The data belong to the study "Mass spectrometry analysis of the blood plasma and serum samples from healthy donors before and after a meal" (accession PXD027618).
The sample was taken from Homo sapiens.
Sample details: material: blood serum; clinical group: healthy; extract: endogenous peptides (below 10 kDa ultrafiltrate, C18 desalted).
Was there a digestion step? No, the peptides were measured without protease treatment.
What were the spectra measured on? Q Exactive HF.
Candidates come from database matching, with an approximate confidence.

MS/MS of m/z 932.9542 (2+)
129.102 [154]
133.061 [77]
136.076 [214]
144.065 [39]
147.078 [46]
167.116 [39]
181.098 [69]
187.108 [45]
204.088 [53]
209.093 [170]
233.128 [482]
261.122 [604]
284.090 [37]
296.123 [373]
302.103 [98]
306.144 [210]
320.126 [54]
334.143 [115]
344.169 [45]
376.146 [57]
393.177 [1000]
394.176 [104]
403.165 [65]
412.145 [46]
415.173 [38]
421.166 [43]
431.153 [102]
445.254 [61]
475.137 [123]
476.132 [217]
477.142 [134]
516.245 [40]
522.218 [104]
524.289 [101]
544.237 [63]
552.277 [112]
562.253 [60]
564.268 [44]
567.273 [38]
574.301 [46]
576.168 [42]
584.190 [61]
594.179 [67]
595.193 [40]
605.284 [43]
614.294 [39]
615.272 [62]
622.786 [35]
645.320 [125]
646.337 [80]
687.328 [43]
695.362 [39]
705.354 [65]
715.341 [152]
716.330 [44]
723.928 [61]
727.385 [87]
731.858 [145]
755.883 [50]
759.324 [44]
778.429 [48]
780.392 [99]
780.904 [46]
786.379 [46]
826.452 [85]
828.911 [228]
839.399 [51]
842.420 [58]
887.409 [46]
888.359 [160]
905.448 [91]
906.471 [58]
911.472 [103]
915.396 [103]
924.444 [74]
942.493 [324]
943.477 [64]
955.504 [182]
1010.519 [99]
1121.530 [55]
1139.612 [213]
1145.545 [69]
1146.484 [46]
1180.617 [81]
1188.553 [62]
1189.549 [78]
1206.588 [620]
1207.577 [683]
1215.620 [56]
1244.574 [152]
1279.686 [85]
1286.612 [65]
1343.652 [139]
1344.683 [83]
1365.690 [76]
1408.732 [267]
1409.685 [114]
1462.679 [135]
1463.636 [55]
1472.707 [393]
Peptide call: SVM[+15.9949]PSPKVSDTVVEPYN [confident]
Molecular formula: C81H129N19O29S | Intensity explained: 31% | Neutral mass: 1863.894 Da | Order not shown by the fragments: S1-V2, P4-P6, K7-V8, S9-T11
Peaks accounted for:
m/z 133.061: y1
m/z 296.123: y2
m/z 393.177: y3
m/z 522.218: y4
m/z 187.108: b2
m/z 334.143: b3
m/z 615.272: b6
m/z 842.420: b8
m/z 1145.545: b11
m/z 1244.574: b12
m/z 1343.652: b13
m/z 1472.707: b14
m/z 376.146: y3-NH3
m/z 911.472: b9-H2O
m/z 564.268: b11-H2O++
m/z 1180.617: b12-CH4SO
m/z 614.294: b12-NH3++
m/z 1279.686: b13-CH4SO
m/z 1408.732: b14-CH4SO
m/z 306.144: a3
m/z 924.444: precursor-NH3++
m/z 136.076: imm Y
m/z 394.176: y3 13C